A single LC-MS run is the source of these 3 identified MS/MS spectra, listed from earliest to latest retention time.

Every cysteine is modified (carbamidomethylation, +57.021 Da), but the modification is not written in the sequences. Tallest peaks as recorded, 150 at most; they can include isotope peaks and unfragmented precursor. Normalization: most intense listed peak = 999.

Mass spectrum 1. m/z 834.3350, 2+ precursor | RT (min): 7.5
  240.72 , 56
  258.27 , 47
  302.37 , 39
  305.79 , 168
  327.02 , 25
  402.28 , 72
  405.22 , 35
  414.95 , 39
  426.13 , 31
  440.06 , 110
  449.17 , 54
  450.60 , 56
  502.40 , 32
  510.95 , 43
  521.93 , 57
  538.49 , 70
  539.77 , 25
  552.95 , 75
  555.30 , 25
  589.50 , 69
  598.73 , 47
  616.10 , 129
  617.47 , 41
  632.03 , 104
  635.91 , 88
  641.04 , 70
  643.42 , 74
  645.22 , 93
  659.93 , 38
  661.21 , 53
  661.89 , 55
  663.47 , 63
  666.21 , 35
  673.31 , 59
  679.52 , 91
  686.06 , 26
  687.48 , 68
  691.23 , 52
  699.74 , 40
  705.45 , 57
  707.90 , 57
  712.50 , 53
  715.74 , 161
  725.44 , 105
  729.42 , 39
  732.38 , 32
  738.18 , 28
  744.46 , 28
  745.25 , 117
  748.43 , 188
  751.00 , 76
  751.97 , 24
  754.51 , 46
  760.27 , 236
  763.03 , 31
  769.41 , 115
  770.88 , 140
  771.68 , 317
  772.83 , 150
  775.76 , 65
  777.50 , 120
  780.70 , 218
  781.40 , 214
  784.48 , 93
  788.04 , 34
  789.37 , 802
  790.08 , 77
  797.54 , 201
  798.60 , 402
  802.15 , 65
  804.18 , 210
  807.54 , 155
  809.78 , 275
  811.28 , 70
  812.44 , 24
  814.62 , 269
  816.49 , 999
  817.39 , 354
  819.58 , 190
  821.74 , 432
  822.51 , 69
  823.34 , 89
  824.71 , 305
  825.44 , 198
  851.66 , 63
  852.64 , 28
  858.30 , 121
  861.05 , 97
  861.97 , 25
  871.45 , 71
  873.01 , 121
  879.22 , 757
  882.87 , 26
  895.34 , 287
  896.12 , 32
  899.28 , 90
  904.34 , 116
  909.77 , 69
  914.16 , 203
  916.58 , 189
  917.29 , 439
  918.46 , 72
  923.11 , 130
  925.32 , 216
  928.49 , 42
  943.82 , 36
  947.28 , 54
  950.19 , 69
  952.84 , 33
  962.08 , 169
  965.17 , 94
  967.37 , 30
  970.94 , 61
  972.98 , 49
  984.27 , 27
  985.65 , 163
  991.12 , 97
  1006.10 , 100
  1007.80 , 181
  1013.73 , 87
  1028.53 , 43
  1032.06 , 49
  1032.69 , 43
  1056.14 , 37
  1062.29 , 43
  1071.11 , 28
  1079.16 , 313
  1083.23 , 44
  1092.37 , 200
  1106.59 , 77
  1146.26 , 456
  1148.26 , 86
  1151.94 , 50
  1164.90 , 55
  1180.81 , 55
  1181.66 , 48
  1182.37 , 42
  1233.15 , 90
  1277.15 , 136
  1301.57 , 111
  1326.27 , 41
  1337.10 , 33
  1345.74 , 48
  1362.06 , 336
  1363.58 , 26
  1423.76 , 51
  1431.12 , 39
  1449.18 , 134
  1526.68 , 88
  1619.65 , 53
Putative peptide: SDKEEAEQDNSESEA
ID confidence: 99%
Other candidates: nothing close
Modified residues: none | Error: +6.7 ppm | Species: Trichococcus patagoniensis
Annotation: y3 = 305.79; y5 = 521.93; a6 = 632.03; y6 = 635.91; y7 = 751.00; y7 13C = 751.97; b7 = 789.37; precursor-H2O²⁺ = 825.44; y8 = 879.22; b8-H2O = 899.28; b8 = 917.29; b8 13C = 918.46; y9-NH3 = 991.12; y10-NH3 = 1062.29; y10 = 1079.16; b10 = 1146.26

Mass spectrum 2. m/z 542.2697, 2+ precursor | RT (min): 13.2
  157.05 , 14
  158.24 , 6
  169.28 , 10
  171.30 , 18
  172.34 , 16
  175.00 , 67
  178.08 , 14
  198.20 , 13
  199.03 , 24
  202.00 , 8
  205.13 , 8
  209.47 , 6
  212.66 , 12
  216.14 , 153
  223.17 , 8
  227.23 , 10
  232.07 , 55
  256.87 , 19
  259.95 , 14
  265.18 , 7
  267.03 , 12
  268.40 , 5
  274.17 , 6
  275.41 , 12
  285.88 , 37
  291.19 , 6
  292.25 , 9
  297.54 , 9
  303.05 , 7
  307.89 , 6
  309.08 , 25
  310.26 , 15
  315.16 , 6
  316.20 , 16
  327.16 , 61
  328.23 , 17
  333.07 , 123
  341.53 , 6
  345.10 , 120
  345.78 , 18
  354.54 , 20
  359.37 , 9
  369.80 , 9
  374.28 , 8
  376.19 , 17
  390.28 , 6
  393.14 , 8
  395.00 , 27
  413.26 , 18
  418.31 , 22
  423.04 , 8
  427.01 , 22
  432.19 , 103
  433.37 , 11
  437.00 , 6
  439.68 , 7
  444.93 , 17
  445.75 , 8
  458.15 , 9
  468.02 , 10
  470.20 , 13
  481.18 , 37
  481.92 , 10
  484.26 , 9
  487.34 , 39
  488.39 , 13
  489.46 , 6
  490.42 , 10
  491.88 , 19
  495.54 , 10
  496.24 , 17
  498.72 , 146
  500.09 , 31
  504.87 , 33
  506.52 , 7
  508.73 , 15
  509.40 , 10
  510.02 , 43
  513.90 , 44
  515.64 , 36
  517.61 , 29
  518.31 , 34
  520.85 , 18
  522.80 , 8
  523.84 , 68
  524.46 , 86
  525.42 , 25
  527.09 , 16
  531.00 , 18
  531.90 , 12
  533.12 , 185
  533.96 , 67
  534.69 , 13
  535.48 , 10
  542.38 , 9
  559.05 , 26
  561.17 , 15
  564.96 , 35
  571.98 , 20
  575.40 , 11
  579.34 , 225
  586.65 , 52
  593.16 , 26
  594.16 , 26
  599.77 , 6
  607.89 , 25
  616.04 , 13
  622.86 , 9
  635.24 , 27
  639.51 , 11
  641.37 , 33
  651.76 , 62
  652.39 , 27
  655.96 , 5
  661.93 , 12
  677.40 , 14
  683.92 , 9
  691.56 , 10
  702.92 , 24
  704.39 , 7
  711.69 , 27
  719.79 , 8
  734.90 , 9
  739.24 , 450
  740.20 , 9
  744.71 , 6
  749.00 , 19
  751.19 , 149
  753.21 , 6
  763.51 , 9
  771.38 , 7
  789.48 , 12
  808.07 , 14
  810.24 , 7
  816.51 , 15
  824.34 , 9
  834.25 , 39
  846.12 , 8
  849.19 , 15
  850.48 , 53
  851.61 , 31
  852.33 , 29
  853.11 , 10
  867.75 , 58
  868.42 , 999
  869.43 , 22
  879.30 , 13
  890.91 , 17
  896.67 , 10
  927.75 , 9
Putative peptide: SKECFVTGR
ID confidence: 99%
Other candidates: nothing close
Modified residues: only the fixed ones | Error: +6.4 ppm | Species: Trichococcus patagoniensis
Annotation: y1 = 175.00; b2-NH3 = 199.03; b2 = 216.14; y2 = 232.07; b3-H2O = 327.16; y3 = 333.07; b3 = 345.10; y4 = 432.19; y4 13C = 433.37; y8²⁺ = 498.72; precursor-H2O²⁺ = 533.12; y5 = 579.34; b5-NH3 = 635.24; y6 = 739.24; y6 13C = 740.20; b6 = 751.19; b7-H2O = 834.25; b7 = 852.33; y7 = 868.42; y7 13C = 869.43

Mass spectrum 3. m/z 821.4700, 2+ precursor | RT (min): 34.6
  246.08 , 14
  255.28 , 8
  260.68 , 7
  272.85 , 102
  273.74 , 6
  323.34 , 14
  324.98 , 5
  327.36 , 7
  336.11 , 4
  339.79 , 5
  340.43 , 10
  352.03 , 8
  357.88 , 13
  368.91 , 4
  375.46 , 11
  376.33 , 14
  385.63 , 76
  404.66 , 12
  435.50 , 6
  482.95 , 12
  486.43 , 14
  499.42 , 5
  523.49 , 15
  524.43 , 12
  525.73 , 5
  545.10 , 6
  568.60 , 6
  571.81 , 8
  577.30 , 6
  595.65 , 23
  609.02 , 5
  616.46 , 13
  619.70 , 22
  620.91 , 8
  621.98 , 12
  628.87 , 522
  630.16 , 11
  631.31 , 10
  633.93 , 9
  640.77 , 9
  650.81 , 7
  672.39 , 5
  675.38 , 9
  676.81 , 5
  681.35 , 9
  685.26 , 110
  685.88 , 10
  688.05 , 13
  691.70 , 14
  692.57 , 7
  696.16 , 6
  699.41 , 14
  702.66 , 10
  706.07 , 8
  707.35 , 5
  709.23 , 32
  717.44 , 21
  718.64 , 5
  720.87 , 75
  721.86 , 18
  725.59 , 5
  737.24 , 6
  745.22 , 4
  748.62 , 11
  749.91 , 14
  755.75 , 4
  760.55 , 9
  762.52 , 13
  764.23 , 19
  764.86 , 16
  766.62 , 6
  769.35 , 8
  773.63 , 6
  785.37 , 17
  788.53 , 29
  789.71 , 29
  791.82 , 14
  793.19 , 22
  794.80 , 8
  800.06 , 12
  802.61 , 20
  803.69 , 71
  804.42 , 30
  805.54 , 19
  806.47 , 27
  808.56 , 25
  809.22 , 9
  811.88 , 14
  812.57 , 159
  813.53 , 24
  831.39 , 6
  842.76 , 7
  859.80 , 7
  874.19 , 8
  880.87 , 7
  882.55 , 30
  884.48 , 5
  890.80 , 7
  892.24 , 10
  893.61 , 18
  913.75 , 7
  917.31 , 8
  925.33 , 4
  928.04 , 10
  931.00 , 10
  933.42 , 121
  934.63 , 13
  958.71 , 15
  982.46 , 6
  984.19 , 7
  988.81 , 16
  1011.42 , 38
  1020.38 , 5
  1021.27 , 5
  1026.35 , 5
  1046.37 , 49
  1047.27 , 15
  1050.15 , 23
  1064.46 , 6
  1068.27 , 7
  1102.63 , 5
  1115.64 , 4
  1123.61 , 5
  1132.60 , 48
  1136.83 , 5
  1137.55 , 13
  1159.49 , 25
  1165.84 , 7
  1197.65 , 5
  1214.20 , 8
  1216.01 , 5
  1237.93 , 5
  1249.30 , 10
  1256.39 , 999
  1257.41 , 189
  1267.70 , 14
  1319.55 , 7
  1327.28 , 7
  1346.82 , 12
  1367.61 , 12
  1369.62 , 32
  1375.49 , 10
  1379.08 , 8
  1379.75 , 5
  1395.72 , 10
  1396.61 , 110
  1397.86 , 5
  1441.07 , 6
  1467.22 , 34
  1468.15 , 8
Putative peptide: NSAIPLLDTTKIEAR
ID confidence: 99%
Other candidates: nothing close
Modified residues: none | Error: +9.6 ppm | Species: Trichococcus patagoniensis
Annotation: b3 = 272.85; y11-H2O²⁺ = 619.70; y11²⁺ = 628.87; y12²⁺ = 685.26; b7 = 709.23; y6 = 717.44; y13²⁺ = 720.87; precursor-H2O²⁺ = 812.57; y8 = 933.42; y9 = 1046.37; y9 13C = 1047.27; y10 = 1159.49; y11 = 1256.39; y11 13C = 1257.41; y12 = 1369.62; b13 = 1396.61

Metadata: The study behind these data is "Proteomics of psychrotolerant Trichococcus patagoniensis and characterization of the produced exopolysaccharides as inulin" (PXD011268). Sample origin: Trichococcus patagoniensis. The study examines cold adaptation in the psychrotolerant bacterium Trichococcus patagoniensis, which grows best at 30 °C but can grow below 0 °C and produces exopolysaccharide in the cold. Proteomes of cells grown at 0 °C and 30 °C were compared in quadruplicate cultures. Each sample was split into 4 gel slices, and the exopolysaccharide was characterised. Sample details: strain: DSM 18806T; material: cells; treatment: growth at 0 °C; extract: French press lysate, in-gel tryptic digest; fraction: gel slice d. The proteins were cleaved with trypsin. The instrument was LTQ Orbitrap, and the fragmentation method was CID. Fragment masses are of low resolution, good to about 0.5 m/z.